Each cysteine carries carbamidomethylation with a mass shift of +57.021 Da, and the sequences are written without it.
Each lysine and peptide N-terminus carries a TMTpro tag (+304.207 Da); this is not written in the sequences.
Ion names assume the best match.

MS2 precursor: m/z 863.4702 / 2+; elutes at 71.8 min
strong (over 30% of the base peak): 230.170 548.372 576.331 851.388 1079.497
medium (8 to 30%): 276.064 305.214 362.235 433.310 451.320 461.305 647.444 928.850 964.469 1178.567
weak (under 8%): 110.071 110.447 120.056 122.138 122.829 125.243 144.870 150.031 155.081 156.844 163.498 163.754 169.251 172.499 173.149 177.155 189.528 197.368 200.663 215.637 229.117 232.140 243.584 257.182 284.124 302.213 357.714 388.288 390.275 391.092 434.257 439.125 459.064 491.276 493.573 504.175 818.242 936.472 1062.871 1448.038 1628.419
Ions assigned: internal DI = 229.117 | internal DC = 276.064 | tag ion = 305.214 | b1 = 362.235 | internal DCD = 391.092 | a2 = 433.310 | y1 = 451.320 | b2 = 461.305 | internal DCDI = 504.175 | y2 = 548.372 | b3 = 576.331 | y3 = 647.444 | b5 = 851.388 | a6 = 936.472 | b6 = 964.469 | b7 = 1079.497 | b8 = 1178.567
Top candidate: GVDCDIDVPK (high)
Intensity explained: 64%
Cleavages seen: 8 of 9
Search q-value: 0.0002
Taxon: Mus musculus
Measured neutral mass: 1724.926 Da
Residues whose order the peaks leave open: C4-D5

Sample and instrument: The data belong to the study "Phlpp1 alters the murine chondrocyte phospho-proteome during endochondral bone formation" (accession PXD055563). The sample originates from Mus musculus. Recorded for this sample: material: chondrocytes; extract: total protein (unenriched); fraction: 07. Protein digestion was performed with trypsin. Acquisition instrument: Orbitrap Fusion Lumos.